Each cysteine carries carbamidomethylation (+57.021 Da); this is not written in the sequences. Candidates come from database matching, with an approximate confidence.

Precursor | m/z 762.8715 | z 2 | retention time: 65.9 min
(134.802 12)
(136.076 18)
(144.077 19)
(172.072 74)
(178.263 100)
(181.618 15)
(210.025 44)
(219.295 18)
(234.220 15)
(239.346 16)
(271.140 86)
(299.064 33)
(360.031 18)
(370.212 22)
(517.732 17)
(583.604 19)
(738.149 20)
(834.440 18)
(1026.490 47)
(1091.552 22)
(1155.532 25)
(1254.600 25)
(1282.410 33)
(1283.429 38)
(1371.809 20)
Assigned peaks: 1026.490 is y9, 1155.532 is y10 +E, 1254.600 is y11 +V, 172.072 is b1 +(+43.01)-Q, 271.140 is b2 +V, 370.212 is b3 +V, 144.077 is a1, 136.076 is immonium Y
Proposed peptide: (+43.01)-QVVEGGYEVLNM(+15.99)K, 40%

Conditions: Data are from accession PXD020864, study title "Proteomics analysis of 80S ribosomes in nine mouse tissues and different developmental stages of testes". The biological source of the sample is Mus musculus. Protein cleavage by trypsin. Instrument: Orbitrap Fusion Lumos; fragmentation: HCD.